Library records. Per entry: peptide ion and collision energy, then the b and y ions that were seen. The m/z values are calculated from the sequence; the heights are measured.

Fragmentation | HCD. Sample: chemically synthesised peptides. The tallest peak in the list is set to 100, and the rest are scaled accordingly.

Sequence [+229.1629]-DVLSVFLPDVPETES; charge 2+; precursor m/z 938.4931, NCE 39
1314.751	5.00 "b10"
1215.682	29.00 "b9"
1003.603	52.98 "b7"
890.518	100.00 "b6"
873.384	3.00 "y8"
743.450	81.98 "b5"
661.304	3.00 "y6"
644.382	75.00 "b4"
562.235	47.00 "y5"
557.350	37.01 "b3"
465.183	2.00 "y4"
444.266	32.01 "b2"
345.197	22.00 "b1"
336.140	14.00 "y3"
235.092	3.00 "y2"
106.050	1.00 "y1"

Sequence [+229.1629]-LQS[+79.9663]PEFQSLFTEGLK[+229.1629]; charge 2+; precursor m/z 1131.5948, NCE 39
1624.878	13.00 "y12"
1398.783	7.00 "y10"
1251.715	8.00 "y9"
1123.656	23.00 "y8"
1036.624	13.00 "y7"
1011.475	3.00 "b6"
923.540	34.01 "y6"
864.407	6.00 "b5"
776.472	38.99 "y5"
675.424	30.00 "y4"
546.381	85.99 "y3"
489.360	16.00 "y2"
471.313	64.99 "b2"
376.276	93.02 "y1"
343.254	100.00 "b1"

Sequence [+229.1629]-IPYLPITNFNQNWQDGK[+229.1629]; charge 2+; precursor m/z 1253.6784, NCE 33
1790.902	13.00 "y13"
1580.766	5.00 "y11"
1365.675	5.00 "y9"
1218.606	6.00 "y8"
1104.564	4.00 "y7"
1082.555	14.00 "y16²⁺"
1027.639	3.00 "b7"
976.505	12.00 "y6"
926.591	5.00 "b6"
895.955	12.00 "y13²⁺"
862.462	11.00 "y5"
716.454	45.00 "b4"
676.383	11.00 "y4"
603.370	25.00 "b3"
548.324	10.00 "y3"
440.307	3.00 "b2"
433.297	54.98 "y2"
376.276	6.00 "y1"
343.254	100.00 "b1"

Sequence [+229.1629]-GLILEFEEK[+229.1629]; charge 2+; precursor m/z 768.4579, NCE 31
1249.724	11.00 "y8"
1160.640	36.01 "b8"
1136.640	49.00 "y7"
1031.597	36.01 "b7"
1023.556	91.02 "y6"
910.472	72.02 "y5"
902.555	25.00 "b6"
781.429	79.00 "y4"
755.486	85.01 "b5"
634.361	28.00 "y3"
626.444	62.99 "b4"
513.360	100.00 "b3"
505.318	50.98 "y2"
400.276	81.98 "b2"
376.276	54.98 "y1"
287.192	18.99 "b1"

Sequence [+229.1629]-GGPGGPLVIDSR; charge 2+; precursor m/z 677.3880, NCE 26
1179.657	2.00 "b11"
1092.625	66.02 "b10"
1067.584	3.00 "y11"
1010.563	5.00 "y10"
977.598	5.00 "b9"
864.514	10.00 "b8"
856.489	1.00 "y8"
799.467	2.00 "y7"
765.446	6.00 "b7"
555.309	5.00 "b5"
498.287	2.00 "b4"
490.262	2.00 "y4"
377.178	2.00 "y3"
344.213	5.00 "b2"
287.192	4.00 "b1"
262.151	100.00 "y2"
175.119	4.00 "y1"

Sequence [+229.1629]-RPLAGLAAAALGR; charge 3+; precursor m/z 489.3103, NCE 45
1121.699	1.00 "b10"
1080.652	11.00 "y12"
1050.662	4.00 "b9"
983.600	3.00 "y11"
979.625	7.00 "b8"
908.588	12.00 "b7"
870.516	14.00 "y10"
837.551	11.00 "b6"
799.478	14.00 "y9"
742.457	6.00 "y8"
724.467	27.00 "b5"
667.445	5.00 "b4"
629.373	52.00 "y7"
596.408	4.00 "b3"
561.353	6.00 "b10²⁺"
558.336	58.98 "y6"
525.835	34.01 "b9²⁺"
490.316	91.99 "b8²⁺"
487.299	54.00 "y5"
483.324	4.00 "b2"
454.798	100.00 "b7²⁺"
419.279	42.99 "b6²⁺"
416.262	38.99 "y4"
400.243	1.00 "y9²⁺"
386.271	18.99 "b1"
362.737	45.00 "b5²⁺"
345.224	20.00 "y3"
334.226	7.00 "b4²⁺"
298.708	7.00 "b3²⁺"
232.140	21.00 "y2"
193.639	9.00 "b1²⁺"
175.119	71.00 "y1"

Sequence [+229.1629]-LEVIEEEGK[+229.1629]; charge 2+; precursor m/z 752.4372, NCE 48
942.535	2.00 "b6"
933.509	2.00 "y6"
820.425	3.00 "y5"
813.492	5.00 "b5"
691.382	5.00 "y4"
684.449	8.00 "b4"
571.365	28.00 "b3"
562.340	6.00 "y3"
472.297	100.00 "b2"
433.297	16.00 "y2"
376.276	9.00 "y1"
343.254	41.99 "b1"

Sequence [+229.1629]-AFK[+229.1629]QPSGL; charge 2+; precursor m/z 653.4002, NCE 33
1005.593	18.99 "y7"
933.592	18.01 "b4"
858.525	11.00 "y6"
805.534	10.00 "b3"
587.853	39.99 "b7²⁺"
559.342	62.01 "b6²⁺"
515.826	8.00 "b5²⁺"
501.267	3.00 "y5"
467.300	100.00 "b4²⁺"
448.276	14.00 "b2"
373.208	27.00 "y4"
301.207	26.00 "b1"
276.155	3.00 "y3"
189.123	1.00 "y2"
132.102	3.00 "y1"

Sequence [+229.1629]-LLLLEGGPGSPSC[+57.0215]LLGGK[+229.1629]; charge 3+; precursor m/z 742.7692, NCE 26
1166.698	37.01 "b10"
1079.666	4.00 "b9"
1060.602	24.00 "y8"
925.592	30.00 "b7"
876.517	3.00 "y6"
868.570	11.00 "b6"
811.549	16.00 "b5"
716.487	10.00 "y5"
708.379	3.00 "y13²⁺"
682.506	9.00 "b4"
679.869	4.00 "y12²⁺"
651.358	15.00 "y11²⁺"
603.403	45.00 "y4"
574.321	4.00 "y9²⁺"
569.422	6.00 "b3"
530.805	28.00 "y8²⁺"
490.319	100.00 "y3"
456.338	4.00 "b2"
433.297	23.00 "y2"
376.276	7.00 "y1"

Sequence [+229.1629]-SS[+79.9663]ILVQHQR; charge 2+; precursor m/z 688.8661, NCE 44
893.532	15.00 "y7"
809.437	3.00 "b5"
780.448	14.00 "y6"
710.369	9.00 "b4"
667.363	16.00 "y5"
597.285	3.00 "b3"
568.295	18.99 "y4"
484.201	5.00 "b2"
440.236	25.00 "y3"
317.202	37.99 "b1"
303.178	25.00 "y2"
175.119	100.00 "y1"